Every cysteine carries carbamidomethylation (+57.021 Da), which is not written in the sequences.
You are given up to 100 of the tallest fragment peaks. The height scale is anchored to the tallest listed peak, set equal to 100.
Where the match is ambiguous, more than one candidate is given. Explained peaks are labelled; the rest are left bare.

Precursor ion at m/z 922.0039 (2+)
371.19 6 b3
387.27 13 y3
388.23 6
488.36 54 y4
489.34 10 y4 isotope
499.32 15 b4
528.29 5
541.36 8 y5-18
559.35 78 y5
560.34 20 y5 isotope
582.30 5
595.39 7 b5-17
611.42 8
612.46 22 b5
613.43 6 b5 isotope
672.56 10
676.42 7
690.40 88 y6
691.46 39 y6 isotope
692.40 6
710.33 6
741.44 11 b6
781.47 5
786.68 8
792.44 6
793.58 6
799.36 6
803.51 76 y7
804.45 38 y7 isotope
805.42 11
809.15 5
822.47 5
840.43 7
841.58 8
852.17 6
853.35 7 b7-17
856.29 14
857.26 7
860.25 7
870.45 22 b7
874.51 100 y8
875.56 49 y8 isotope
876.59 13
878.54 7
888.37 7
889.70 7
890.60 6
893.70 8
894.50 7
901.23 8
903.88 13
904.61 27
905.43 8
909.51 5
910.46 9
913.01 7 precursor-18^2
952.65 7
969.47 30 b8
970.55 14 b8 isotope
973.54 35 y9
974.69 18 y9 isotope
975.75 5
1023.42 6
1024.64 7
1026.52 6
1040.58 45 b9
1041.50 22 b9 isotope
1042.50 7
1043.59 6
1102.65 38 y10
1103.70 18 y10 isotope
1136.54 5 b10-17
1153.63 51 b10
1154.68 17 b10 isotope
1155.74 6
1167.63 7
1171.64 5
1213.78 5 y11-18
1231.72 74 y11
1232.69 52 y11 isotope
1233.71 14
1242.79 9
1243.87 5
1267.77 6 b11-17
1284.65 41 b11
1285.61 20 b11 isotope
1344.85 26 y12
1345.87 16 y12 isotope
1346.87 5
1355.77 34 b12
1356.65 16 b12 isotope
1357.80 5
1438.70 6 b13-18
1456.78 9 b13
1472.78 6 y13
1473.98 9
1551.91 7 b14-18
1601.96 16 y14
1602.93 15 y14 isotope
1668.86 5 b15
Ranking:
1) LQEQIEEVALMATLVR (very strong)
Modifications: none
Chemical formula: C80H139N21O26S
Protein match: Bacterioferritin BfrB (bfrB, P9WNE5)
Protein positions: 129-144
Taxon: Mycobacterium tuberculosis
Observed mass: 1841.993 Da
Peptide ends: one end was not made by the enzyme
Order taken from the database: L1-Q2, L14-V15

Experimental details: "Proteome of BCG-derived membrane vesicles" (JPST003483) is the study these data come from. The sample under study is from Mycobacterium tuberculosis variant bovis BCG. Sample details: strain: BCG; material: membrane vesicles; extract: SDS-PAGE in-gel tryptic digest. Protease: trypsin. The mass spectrometer was LTQ Orbitrap Velos Pro. Low-resolution MS/MS; allow 0.5 m/z on fragment masses.